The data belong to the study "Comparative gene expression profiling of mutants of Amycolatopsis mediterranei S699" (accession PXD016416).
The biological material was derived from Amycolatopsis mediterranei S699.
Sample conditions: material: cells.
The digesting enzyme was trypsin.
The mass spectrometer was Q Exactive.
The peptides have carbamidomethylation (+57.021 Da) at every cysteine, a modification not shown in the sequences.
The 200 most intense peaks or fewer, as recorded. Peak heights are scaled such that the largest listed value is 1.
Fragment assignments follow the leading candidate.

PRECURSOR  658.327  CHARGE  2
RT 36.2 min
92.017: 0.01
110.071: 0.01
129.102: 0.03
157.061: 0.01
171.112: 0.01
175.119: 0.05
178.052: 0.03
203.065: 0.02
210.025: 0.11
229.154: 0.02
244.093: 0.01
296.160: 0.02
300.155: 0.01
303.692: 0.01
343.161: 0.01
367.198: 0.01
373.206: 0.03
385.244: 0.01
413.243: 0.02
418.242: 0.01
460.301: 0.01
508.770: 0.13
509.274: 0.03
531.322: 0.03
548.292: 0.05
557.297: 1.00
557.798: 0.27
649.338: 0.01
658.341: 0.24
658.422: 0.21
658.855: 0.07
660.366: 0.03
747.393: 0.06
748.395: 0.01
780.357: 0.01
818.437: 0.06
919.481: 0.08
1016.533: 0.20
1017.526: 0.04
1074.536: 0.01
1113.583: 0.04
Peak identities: y1 (175.119), b2 (203.065), internal PPT (296.160), internal PPTA (367.198), y4 (418.242), y10++ (508.770), y10++ M+1 (509.274), y5 (531.322), y11-H2O++ (548.292), y11++ (557.297), y11++ M+1 (557.798), y6 (660.366), y7 (747.393), y7 M+1 (748.395), y8 (818.437), y9 (919.481), y10 (1016.533), y11 (1113.583)
Candidate sequences: {"SDPPTASEIATAR": "99%"}
Modifications: none; Calculated mass: 1314.6416 Da; Share of listed intensity explained: 69%; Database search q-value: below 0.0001; Protein's organism: Amycolatopsis mediterranei; Neutral mass: 1314.639 Da